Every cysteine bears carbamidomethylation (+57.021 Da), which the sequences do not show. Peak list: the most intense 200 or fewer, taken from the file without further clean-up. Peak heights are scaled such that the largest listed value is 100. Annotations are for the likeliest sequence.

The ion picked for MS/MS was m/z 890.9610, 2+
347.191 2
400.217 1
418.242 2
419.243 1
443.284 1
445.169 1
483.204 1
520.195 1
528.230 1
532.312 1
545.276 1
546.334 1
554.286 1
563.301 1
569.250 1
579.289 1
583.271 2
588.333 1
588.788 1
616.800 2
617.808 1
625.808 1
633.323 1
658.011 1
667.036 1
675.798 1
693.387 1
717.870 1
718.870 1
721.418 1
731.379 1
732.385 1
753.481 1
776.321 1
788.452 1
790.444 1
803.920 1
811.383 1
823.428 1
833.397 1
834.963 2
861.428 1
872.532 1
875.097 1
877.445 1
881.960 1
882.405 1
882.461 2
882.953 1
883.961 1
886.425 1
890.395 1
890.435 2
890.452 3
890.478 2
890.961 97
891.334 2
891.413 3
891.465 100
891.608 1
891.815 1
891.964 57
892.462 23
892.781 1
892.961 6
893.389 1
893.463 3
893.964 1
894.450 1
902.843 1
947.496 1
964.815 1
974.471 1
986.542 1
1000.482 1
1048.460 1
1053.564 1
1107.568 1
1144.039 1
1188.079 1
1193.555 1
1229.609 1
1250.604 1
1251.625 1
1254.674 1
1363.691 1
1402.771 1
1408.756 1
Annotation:
347.191 y3+ +AEK
588.333 y6+ +GIA
788.452 y8+ +LS
731.379 b6+
1250.604 b11+
625.808 b11++
1363.691 b12+ +I
717.870 b13++ +A
400.217 y4-H2O+
861.428 b7-NH3+
588.788 b10-NH3++
616.800 b11-H2O++
881.960 precursor-H2O++
890.961 precursor++
732.385 b6+ 13C
891.465 precursor++ 13C
891.964 precursor++ 13C2
892.462 precursor++ 13C3
Interpretation: RIAFQDFDLSGIAAEK
Confidence: 0.90
Runners-up: none
Modifications: none
Calculated monoisotopic mass: 1779.9155 Da
Explained intensity: 81%
Bonds covered: 6 of 15
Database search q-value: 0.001
Neutral mass: 1779.907 Da
Residues whose order the peaks leave open: R1-D6, F7-D8, L9-S10, A14-K16

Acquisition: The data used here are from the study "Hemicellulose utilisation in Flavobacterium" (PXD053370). The material is from Flavobacterium sp. F52. Recorded for this sample: strain: DSM2064 (UW101); material: whole cells; medium: minimal A medium with xyloglucan. The protease here was trypsin. The mass spectrometer was Orbitrap Fusion.